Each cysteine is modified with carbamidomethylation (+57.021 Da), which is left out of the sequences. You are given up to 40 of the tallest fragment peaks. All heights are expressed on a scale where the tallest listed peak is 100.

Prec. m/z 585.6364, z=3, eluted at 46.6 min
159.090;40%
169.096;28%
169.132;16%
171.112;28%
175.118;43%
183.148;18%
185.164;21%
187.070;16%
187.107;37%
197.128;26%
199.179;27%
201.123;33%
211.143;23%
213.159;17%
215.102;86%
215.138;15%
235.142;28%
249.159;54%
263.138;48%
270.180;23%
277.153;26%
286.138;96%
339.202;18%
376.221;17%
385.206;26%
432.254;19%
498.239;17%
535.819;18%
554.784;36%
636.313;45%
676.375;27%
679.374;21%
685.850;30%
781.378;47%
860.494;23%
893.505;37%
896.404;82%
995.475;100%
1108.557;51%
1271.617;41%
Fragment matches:
171.112,internal-AV
175.118,y1
185.164,internal-LV-CO
187.070,internal-DA
187.107,a2
213.159,internal-LV
215.102,b2
235.142,internal-VY-CO
249.159,internal-YL-CO
263.138,internal-VY
270.180,internal-AVV
277.153,internal-YL
286.138,b3
376.221,internal-VYL
385.206,b4
432.254,y3
498.239,y8^2
554.784,y9^2
636.313,y10^2
685.850,y11^2
781.378,y6
896.404,y7
995.475,y8
1108.557,y9
1271.617,y10
Call: VDAVVYLVDAYDKER
Certainty: low
Also possible: VDAVVYLVDSFDKER [low]

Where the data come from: Biological source: Nicotiana benthamiana. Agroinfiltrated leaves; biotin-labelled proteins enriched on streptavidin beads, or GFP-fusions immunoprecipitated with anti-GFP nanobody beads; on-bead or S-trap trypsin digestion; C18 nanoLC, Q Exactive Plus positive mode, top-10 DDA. Conditions of this sample: material: leaf; treatment: biotin labelling; time: 30 min; extract: streptavidin enrichment of biotinylated proteins. Enzymatic digestion was performed using trypsin. MS2 fragmentation method: HCD.